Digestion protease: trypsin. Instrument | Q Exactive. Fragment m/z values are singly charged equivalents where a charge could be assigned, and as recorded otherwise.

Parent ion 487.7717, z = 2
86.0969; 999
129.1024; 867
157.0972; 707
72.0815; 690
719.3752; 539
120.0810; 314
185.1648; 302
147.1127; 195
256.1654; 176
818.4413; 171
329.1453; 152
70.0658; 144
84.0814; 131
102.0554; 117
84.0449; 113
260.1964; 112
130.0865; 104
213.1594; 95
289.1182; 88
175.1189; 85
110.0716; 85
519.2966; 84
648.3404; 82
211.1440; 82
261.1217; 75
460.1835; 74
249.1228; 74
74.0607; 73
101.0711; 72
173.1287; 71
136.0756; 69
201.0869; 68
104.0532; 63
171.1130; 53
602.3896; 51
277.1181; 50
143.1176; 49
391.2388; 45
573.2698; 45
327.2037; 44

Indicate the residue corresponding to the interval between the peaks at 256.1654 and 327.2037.
The match is alanine (A): gap 71.0383, residue mass 71.0371.

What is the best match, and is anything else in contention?
[Carbamyl]-LVAEQMIK, 90%

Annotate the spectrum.
72.0815 imm. V; 84.0449 imm. E-H2O; 84.0814 imm. K-NH3; 86.0969 imm. L/I; 101.0711 imm. Q; 102.0554 imm. E; 104.0532 imm. M; 129.1024 a1; 130.0865 y1-NH3; 143.1176 internal-VA-CO; 147.1127 y1; 157.0972 b1; 171.1130 internal-VA; 201.0869 internal-AE; 256.1654 b2; 260.1964 y2; 327.2037 b3; 329.1453 internal-AEQ; 391.2388 y3; 460.1835 internal-AEQM; 519.2966 y4; 648.3404 y5; 719.3752 y6; 818.4413 y7

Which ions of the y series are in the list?
y1, y2, y3, y4, y5, y6 and y7.

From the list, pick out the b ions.
b1, b2 and b3.